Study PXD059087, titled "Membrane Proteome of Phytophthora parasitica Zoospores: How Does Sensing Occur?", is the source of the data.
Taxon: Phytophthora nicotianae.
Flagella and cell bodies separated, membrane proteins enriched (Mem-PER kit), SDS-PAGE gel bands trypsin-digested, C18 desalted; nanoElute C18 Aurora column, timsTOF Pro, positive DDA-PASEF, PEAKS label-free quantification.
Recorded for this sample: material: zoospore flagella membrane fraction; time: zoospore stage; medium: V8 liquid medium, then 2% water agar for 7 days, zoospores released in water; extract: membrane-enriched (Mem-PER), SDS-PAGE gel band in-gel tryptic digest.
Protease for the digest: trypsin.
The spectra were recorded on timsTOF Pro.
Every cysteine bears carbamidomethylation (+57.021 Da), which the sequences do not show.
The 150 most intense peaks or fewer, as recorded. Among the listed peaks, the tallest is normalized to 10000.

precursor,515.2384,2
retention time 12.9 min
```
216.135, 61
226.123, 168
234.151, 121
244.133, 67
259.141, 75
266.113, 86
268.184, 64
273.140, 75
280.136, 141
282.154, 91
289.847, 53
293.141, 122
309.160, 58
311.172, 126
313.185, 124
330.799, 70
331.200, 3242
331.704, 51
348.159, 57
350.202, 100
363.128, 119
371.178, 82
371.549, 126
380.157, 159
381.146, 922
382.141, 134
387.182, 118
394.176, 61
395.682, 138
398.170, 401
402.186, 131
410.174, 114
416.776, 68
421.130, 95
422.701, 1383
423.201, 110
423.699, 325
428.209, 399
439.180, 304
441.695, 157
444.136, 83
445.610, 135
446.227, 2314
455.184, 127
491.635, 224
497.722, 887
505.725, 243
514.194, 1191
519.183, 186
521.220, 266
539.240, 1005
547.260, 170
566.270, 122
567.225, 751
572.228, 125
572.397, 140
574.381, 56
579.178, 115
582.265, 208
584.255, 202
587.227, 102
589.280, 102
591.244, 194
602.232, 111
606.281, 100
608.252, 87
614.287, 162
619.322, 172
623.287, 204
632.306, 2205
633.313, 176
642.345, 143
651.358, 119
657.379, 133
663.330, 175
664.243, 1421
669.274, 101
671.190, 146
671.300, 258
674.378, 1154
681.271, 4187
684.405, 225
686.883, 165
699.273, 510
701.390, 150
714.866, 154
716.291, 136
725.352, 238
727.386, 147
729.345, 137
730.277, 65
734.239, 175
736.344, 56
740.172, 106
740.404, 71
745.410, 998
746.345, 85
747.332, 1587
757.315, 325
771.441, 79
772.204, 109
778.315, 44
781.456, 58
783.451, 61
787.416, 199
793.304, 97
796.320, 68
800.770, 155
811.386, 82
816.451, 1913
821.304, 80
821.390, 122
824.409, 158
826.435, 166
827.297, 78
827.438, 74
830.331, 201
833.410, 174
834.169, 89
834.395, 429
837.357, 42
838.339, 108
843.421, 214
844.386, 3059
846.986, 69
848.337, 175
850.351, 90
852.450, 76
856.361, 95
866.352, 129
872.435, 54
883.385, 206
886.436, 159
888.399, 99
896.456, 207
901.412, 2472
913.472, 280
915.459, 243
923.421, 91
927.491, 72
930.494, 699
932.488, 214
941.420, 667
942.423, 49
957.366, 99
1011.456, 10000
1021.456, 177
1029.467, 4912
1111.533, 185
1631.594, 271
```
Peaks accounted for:
234.15  y2
331.20  y3
446.23  y4
632.31  y5
747.33  y6
844.39  y7
422.70  y7²⁺
901.41  y8
398.17  b4
584.26  b5
699.27  b6
796.32  b7
216.14  y2-H2O
313.19  y3-H2O
428.21  y4-H2O
614.29  y5-H2O
883.39  y8-H2O
266.11  b3-NH3
380.16  b4-H2O
381.15  b4-NH3
567.23  b5-NH3
681.27  b6-H2O
778.32  b7-H2O
866.35  b8-NH3
1029.47  prec
514.19  int(PDWD)
423.20  y7²⁺ 13C
633.31  y5 13C
Call: QGPDWDPSK
Certainty: 99%
Other contenders: n/a
Modifications: none
Chemical formula: C45H64N12O16
Calculated mass: 1028.4563 Da
Error: +5.7 ppm
Intensity explained: 48%
Backbone bonds with an ion: 7 of 8
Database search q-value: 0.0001
Observed mass: 1028.462 Da